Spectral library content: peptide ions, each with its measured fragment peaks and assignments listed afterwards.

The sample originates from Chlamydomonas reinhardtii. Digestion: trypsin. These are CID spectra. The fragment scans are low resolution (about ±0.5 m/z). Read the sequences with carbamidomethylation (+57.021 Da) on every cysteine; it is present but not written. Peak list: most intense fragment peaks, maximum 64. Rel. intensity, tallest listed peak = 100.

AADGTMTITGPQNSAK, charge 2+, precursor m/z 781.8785
479.29 7
529.21 9 b6-H2O
547.22 8 b6 or y5
579.34 5
612.27 5
630.24 14 b7-H2O
644.35 31 y6
645.35 9 y6+i
648.23 6 b7
654.30 9
658.16 4
668.34 5
675.30 4
701.36 87 y7
702.35 35 y7+i
703.40 4
710.73 5
711.39 6
717.41 4
725.33 12
726.33 6
736.41 5
739.37 4
743.37 41 b8-H2O
744.36 17 b8-H2O+i
746.38 8 y15²⁺
747.51 8
750.06 11
751.06 11
754.44 8
755.59 6
759.60 7
761.38 24 b8
762.35 9 b8+i
763.71 20
764.41 51
765.29 16
769.90 9
771.91 4
773.06 64 prec-H2O²⁺
802.41 100 y8
803.35 41 y8+i
804.38 7
826.40 11
827.34 5
844.34 25 b9-H2O
845.39 12 b9-H2O+i
862.40 26 b9
863.40 10 b9+i
883.38 5
901.39 9 b10-H2O
902.34 5 b10-H2O+i
915.47 24 y9
916.48 13 y9+i
919.45 9 b10
1016.56 37 y10
1017.55 18 y10+i
1018.47 5
1083.67 12
1084.70 18
1085.56 6
1092.49 6
1147.66 14 y11
1148.62 8 y11+i
Estimated probability: 99%